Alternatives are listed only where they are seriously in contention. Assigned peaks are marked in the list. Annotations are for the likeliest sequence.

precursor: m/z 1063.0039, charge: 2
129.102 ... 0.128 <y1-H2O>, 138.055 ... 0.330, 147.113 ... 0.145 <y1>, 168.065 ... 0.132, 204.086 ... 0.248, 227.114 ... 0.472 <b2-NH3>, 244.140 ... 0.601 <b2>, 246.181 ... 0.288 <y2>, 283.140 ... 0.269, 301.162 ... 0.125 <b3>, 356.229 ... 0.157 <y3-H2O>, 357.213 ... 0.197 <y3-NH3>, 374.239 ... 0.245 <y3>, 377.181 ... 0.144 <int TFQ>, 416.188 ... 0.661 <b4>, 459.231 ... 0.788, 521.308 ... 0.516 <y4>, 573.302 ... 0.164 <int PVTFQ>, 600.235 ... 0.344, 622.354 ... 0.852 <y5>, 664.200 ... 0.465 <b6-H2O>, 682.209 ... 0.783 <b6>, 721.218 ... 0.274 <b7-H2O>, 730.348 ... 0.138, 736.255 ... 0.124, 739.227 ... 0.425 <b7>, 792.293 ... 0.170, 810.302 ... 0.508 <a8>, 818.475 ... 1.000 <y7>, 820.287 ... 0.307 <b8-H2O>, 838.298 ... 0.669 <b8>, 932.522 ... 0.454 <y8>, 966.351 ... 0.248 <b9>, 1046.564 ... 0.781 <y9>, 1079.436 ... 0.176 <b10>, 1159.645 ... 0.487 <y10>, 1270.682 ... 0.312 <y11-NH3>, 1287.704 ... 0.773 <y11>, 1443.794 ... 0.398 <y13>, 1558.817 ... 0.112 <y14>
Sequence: SRGDC[+47.9847]DGVQINNPVTFQVK (fairly high)
PTMs: trioxidation on C5; Calculated monoisotopic mass: 2123.9906 Da; Mass error: +1.3 ppm; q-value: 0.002; Protein: Integrin beta-2 (Itgb2, P11835); Neutral mass: 2123.993 Da; Residues whose order the peaks leave open: S1-R2, P13-V14

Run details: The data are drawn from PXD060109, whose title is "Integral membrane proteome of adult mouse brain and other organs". Organism(s): Mus musculus. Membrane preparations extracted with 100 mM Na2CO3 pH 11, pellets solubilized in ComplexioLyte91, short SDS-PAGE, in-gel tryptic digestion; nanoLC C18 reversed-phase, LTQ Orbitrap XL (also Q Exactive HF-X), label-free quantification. Sample details: genotype: wild type; material: spleen; extract: integral membrane fraction (carbonate-extracted); time: adult. Protein cleavage by trypsin.